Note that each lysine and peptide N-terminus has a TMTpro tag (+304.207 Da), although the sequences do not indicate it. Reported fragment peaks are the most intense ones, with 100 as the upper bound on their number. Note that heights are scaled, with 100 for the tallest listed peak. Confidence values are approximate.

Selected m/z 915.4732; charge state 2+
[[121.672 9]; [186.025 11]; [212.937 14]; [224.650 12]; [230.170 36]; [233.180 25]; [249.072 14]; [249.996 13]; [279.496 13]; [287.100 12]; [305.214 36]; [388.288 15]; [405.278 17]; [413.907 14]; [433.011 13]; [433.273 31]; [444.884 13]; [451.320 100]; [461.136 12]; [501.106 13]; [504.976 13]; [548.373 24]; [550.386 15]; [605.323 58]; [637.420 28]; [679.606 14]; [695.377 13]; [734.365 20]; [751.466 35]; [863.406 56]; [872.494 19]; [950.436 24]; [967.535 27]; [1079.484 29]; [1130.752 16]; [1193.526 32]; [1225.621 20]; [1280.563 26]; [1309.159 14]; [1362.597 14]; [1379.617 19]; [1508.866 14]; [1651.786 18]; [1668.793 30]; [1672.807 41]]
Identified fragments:
451.320: y1 +K
550.386: y2 +V
637.420: y3 +S
751.466: y4 +N
967.535: y6 +SE
1225.621: y8 +EE
433.273: b1 +Q
605.323: b3 +GD
734.365: b4 +E
863.406: b5 +E
950.436: b6 +S
1079.484: b7 +E
1193.526: b8 +N
1280.563: b9 +S
1379.617: b10 +V
1362.597: b10-NH3
405.278: a1
305.214: whole tag
Proposed peptide: QGDEESENSVK 99%
PTMs: only the fixed ones
Precursor error: +1.0 ppm
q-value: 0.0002
Source protein: Adenylate cyclase type 9 (Adcy9, P51830)
Taxon: Mus musculus
Precursor neutral mass: 1828.932 Da
Stretches of unproven order: G2-D3

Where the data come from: Taxonomy: Mus musculus. Tissue pulverised in liquid nitrogen; whole-tissue lysate in Laemmli buffer or low-soluble fraction after SDS/water washes; S-Trap trypsin digestion, TMT16plex labelling, high-pH RP fractionation; nano-LC C18 on Orbitrap Fusion Lumos, positive DDA. Sample conditions: strain: C57BL/6J; genotype: wild type; mixed in run: ages 6, 15, 24 and 30 months. Proteins were proteolysed with trypsin. Note that the instrument was Orbitrap Fusion Lumos.